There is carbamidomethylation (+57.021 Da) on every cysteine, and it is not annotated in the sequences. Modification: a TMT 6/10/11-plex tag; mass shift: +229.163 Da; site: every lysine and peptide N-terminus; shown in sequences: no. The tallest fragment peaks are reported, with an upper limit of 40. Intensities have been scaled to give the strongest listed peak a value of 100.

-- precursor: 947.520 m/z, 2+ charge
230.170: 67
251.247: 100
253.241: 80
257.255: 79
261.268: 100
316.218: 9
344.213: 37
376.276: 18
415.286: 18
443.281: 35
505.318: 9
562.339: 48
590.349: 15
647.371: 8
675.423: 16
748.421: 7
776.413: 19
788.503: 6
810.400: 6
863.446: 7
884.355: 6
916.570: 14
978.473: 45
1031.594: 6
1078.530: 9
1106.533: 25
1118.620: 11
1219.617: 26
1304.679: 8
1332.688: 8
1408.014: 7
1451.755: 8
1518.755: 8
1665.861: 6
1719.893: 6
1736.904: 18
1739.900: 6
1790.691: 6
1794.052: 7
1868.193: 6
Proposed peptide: NVFGESDQLIGEK
ID confidence: 99%
Not ruled out: none in contention
PTMs: only the fixed ones | Elemental formula: C78[13C]8H138N18[15N]2O27 | Calculated mass: 1893.0249 Da | Intensity explained: 53% | Bonds covered: 12 of 12 | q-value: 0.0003 | Precursor neutral mass: 1893.025 Da | Order not fixed by the main ion series: none
Explained peaks: 230.170 = cleaved tag, 316.218 = a1+, 344.213 = b1+, 376.276 = y1+, 415.286 = a2+, 443.281 = b2+, 505.318 = y2+, 562.339 = y3+, 590.349 = b3+, 647.371 = b4+, 675.423 = y4+, 748.421 = a5+, 776.413 = b5+, 788.503 = y5+, 863.446 = b6+, 916.570 = y6+, 978.473 = b7+, 1031.594 = y7+, 1078.530 = a8+, 1106.533 = b8+, 1118.620 = y8+, 1219.617 = b9+, 1304.679 = y10+, 1332.688 = b10+, 1451.755 = y11+, 1518.755 = b12+

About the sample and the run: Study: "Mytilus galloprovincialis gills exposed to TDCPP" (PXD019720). Taxonomy: Mytilus galloprovincialis. Experimental condition: run type: fraction series; material: gills; mixed conditions: control, solvent control (acetone) and TDCPP 10 µg/L at 7 and 28 days; extract: high pH reversed-phase peptide fraction; fraction: fraction 4. Proteins were digested with trypsin. Data were collected on LTQ Orbitrap Elite.